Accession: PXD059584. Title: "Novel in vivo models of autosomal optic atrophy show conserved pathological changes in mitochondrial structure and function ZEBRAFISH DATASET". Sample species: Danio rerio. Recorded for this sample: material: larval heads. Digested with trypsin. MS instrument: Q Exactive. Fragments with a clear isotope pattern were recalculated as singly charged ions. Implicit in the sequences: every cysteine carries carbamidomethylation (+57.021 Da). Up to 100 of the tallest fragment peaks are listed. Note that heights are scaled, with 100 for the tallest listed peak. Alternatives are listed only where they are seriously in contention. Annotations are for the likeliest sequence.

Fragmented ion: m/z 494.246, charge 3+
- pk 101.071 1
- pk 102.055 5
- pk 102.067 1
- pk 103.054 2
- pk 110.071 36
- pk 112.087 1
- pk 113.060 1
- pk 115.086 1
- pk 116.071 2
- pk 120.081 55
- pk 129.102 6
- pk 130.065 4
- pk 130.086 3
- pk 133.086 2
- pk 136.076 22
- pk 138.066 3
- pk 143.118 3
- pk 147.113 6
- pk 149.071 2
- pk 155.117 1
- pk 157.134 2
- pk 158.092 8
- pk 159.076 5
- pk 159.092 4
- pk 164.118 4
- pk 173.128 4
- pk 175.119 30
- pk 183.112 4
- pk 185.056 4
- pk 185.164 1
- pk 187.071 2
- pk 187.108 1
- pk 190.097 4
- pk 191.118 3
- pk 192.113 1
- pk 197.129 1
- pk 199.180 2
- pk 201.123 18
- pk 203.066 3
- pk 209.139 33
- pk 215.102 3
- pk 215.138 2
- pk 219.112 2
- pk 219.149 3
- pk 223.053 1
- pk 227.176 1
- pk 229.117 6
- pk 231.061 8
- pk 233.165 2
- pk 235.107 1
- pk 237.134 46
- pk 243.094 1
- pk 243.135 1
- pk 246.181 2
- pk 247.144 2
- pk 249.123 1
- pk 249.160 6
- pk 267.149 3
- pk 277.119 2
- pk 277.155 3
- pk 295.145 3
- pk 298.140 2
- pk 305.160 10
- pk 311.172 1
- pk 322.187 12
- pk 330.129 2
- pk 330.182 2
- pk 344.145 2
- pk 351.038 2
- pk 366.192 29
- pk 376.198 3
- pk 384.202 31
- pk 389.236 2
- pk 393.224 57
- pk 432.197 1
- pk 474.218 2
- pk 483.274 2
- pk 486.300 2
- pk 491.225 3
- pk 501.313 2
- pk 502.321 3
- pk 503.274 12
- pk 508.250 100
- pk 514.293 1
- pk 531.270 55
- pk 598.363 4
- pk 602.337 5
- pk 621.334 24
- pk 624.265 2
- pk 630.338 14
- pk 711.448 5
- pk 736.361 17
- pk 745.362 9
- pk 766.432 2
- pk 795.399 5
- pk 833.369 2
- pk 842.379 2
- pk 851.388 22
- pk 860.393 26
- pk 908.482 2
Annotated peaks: 175.119 (y1 +R), 322.187 (y2 +F), 393.224 (y3 +A), 508.250 (y4 +D), 621.334 (y5 +L), 311.172 (y5^2), 736.361 (y6 +D), 851.388 (y7 +D), 237.134 (b2 +HV), 384.202 (b3 +F), 531.270 (b4 +F), 630.338 (b5 +V), 745.362 (b6 +D), 860.393 (b7 +D), 158.092 (y1-NH3), 305.160 (y2-NH3), 376.198 (y3-NH3), 491.225 (y4-NH3), 833.369 (y7-H2O), 366.192 (b3-H2O), 842.379 (b7-H2O), 209.139 (a2), 503.274 (a4), 159.076 (int DA-CO), 187.071 (int DA), 187.108 (int VD-CO), 191.118 (int AF-CO), 201.123 (int DL-CO), 203.066 (int DD-CO), 215.102 (int VD), 219.112 (int AF), 219.149 (int VF-CO), 229.117 (int DL), 231.061 (int DD), 247.144 (int VF), 267.149 (int FF-CO), 295.145 (int FF), 330.129 (int VDD), 344.145 (int DDL), 110.071 (Imm-H), 112.087 (Imm-R-NH3), 120.081 (Imm-F)
Likeliest peptide: HVFFVDDLDAFR
Confidence in the match: confident, 99%
Elemental formula: C70H97N17O19; Calculated monoisotopic mass: 1479.7147 Da; Intensity explained: 81%; Cleavages seen: 10 of 11; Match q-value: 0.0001; Protein match: Collagen alpha-1(XIV) chain isoform X4 (col14a1b, A0AC58HZE6); Location: 1178-1189; Species: Danio rerio; Neutral mass: 1479.716 Da